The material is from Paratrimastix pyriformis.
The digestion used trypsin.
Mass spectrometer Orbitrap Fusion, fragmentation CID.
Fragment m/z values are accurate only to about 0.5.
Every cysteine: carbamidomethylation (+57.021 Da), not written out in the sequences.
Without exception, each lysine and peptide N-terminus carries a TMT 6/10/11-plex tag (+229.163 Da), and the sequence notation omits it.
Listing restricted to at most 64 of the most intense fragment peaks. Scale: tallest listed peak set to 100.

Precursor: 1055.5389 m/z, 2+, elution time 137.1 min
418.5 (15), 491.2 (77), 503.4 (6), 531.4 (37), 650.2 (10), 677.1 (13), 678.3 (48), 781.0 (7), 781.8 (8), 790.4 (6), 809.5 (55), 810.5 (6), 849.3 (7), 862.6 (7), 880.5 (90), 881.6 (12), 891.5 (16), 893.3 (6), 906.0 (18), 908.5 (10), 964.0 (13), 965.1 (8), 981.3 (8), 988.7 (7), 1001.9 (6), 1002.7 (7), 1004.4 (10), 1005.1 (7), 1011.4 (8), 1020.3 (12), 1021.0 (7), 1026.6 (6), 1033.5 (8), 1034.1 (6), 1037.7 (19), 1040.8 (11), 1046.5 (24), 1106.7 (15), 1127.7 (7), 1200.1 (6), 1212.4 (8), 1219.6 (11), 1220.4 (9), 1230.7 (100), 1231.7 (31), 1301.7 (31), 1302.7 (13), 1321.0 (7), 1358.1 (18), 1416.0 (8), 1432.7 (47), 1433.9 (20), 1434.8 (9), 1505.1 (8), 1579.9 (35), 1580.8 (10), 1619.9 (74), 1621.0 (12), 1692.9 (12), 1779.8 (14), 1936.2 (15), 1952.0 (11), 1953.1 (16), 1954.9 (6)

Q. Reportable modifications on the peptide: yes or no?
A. Nope.

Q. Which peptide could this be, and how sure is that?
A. TSLFMAPEITLADGGSDR - 0.99

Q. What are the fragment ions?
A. 418.5 is b2 | 491.2 is y5 | 503.4 is a3 | 531.4 is b3 | 678.3 is b4 | 790.4 is y8 | 809.5 is b5 | 810.5 is b5 13C | 862.6 is b6-18 | 880.5 is b6 | 881.6 is b6 13C | 891.5 is y9 | 1004.4 is y10 | 1046.5 is parent-18(2+) | 1106.7 is b8 | 1219.6 is b9 | 1220.4 is b9 13C | 1230.7 is y12 | 1231.7 is y12 13C | 1301.7 is y13 | 1302.7 is y13 13C | 1416.0 is b11-18 | 1432.7 is y14 | 1433.9 is b11 | 1434.8 is b11 13C | 1505.1 is b12 | 1579.9 is y15 | 1580.8 is y15 13C | 1619.9 is b13 | 1621.0 is b13 13C | 1692.9 is y16 | 1779.8 is y17

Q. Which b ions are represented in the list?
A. b2, b3, b4, b5, b6, b8, b9, b11, b12 and b13.

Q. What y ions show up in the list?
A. y5, y8, y9, y10, y12, y13, y14, y15, y16 and y17.